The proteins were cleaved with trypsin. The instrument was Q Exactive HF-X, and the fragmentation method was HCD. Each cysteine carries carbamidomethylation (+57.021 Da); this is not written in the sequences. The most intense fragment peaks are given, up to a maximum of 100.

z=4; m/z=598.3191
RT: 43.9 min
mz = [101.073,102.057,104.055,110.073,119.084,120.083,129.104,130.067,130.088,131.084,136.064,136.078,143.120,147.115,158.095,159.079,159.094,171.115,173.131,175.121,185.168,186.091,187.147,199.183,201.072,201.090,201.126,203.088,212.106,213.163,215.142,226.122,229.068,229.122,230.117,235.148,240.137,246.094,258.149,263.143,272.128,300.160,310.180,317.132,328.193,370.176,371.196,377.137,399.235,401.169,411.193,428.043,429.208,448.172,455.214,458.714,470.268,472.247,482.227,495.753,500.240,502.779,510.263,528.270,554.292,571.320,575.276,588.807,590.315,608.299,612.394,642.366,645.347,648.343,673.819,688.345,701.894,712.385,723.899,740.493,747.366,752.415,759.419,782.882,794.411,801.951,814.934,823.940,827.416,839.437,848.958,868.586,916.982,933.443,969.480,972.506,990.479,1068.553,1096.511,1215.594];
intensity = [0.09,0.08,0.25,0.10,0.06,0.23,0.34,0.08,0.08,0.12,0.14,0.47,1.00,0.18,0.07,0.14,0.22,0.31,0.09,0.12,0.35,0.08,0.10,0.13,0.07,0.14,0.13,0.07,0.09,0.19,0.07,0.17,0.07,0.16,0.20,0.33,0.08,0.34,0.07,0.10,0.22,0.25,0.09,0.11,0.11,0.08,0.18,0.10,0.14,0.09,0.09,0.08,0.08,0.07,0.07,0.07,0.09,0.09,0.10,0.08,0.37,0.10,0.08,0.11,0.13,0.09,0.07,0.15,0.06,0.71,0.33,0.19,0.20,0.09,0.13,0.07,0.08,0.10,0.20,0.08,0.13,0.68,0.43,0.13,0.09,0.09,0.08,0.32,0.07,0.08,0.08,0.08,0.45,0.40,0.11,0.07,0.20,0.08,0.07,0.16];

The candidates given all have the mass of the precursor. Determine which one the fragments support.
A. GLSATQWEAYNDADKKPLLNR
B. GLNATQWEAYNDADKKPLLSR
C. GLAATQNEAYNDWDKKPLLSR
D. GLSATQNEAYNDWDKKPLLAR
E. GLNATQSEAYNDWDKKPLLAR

Option A: GLSATQWEAYNDADKKPLLNR.

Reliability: confident
Peak labels: 175.121 y1, 612.394 y5, 740.493 y6, 868.586 y7, 642.366 y11^2, 723.899 y12^2, 759.419 y13^2, 823.940 y14^2, 916.982 y15^2, 171.115 b2, 258.149 b3, 158.095 y1-NH3, 814.934 y14-H2O^2, 972.506 y16-NH3^2, 240.137 b3-H2O, 143.120 a2, 101.073 immonium Q, 102.057 immonium E, 136.078 immonium Y, 159.094 immonium W
Probably mixed in: MNMAMPQYDIGHTER [z=3] - 246.094 b2, 377.137 b3, 448.172 b4, 712.385 y6, 827.416 y7, 990.479 y8, 1215.594 y10